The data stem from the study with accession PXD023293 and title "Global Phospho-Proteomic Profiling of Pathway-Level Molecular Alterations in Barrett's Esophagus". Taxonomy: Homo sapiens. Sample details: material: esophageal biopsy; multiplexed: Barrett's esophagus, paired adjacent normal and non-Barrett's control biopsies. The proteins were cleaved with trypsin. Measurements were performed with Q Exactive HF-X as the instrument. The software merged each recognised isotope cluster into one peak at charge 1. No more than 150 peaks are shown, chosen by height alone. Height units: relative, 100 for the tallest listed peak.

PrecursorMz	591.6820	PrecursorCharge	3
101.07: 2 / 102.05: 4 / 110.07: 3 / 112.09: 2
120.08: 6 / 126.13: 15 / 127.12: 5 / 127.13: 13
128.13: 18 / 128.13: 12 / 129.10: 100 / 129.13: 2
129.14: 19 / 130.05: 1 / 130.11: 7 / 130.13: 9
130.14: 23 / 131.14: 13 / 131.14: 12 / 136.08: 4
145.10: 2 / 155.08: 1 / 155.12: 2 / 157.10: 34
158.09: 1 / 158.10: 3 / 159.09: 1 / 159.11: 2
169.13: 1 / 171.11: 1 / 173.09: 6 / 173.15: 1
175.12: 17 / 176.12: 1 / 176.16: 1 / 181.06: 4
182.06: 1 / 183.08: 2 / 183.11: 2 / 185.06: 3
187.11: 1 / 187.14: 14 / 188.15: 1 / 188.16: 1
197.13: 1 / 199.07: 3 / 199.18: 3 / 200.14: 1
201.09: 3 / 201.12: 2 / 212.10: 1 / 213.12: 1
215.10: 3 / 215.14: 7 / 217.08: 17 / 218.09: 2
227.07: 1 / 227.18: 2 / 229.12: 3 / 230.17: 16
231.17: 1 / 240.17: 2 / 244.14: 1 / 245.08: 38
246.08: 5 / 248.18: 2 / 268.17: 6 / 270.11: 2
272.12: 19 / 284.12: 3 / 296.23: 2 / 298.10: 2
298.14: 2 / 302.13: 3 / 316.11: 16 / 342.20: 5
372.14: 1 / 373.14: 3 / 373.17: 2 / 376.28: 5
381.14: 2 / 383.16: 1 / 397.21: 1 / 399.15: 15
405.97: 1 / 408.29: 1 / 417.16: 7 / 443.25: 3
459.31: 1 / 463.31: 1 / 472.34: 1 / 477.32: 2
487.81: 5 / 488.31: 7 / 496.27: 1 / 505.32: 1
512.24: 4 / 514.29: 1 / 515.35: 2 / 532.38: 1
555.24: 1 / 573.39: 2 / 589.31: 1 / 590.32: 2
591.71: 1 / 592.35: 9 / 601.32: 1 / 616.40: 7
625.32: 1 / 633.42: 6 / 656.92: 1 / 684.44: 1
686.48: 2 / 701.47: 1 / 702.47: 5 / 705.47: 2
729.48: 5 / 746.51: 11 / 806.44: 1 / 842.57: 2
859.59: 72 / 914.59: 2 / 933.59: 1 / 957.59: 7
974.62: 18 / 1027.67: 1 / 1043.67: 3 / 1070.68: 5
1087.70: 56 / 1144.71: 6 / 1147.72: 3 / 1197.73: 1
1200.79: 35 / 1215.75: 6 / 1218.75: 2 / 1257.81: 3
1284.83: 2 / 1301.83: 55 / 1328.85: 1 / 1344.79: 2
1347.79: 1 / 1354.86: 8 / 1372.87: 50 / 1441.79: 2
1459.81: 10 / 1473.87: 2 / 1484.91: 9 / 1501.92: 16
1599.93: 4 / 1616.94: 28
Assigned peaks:
immonium E 102.05
immonium R-NH3 112.09
reporter 126.13
reporter 127.12
reporter 127.13
reporter 128.13
reporter 128.13
reporter 129.13
reporter 129.14
reporter 130.13
reporter 130.14
reporter 131.14
reporter 131.14
int(AT-CO) 145.10
int(AT-H2O) 155.08
b2 157.10
y1-NH3 158.09
b2 iso1 158.10
int(AT) 173.09
y1 175.12
y1 iso1 176.12
int(EA-H2O) 183.08
int(VD-CO) 187.11
int(TI-CO) 187.14
int(TI-CO) iso1 188.15
int(TI-H2O) 197.13
int(II-CO) 199.18
int(EA) 201.09
int(ID-CO) 201.12
int(VD) 215.10
int(TI) 215.14
int(DE-CO) 217.08
int(DE-CO) iso1 218.09
int(DE-H2O) 227.07
int(II) 227.18
int(ID) 229.12
whole tag 230.17
whole tag iso1 231.17
int(DE) 245.08
int(DE) iso1 246.08
b3 272.12
int(EAT-H2O) 284.12
int(DEA-H2O) 298.10
int(EAT) 302.13
int(DEA) 316.11
int(IID) 342.20
b4-H2O 383.16
int(DEAT) 417.16
int(TIID) 443.25
int(TK[+229.1629]) 459.31
y6++ 487.81
y2-NH3 515.35
y2 532.38
b6-H2O 555.24
y3-NH3 616.40
y3 633.42
y4-NH3 729.48
y4 746.51
y5-NH3 842.57
y5 859.59
y6-NH3 957.59
y6 974.62
y7-NH3 1070.68
y7 1087.70
y8 1200.79
y9 1301.83
y10-H2O 1354.86
y10 1372.87
y11 1501.92
y12-NH3 1599.93
y12 1616.94
Sequences that fit:
* GVDEATIIDILTK[+229.1629]R, 99%
Mods: a TMT 6/10/11-plex tag on K13
Calculated mass: 1772.0247 Da
Precursor error: -0.3 ppm
Bonds covered: 12 of 13
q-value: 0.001
Protein: Annexin A1 (ANXA1, P04083)
Position in protein: 59-72
Species: Homo sapiens
Observed mass: 1772.024 Da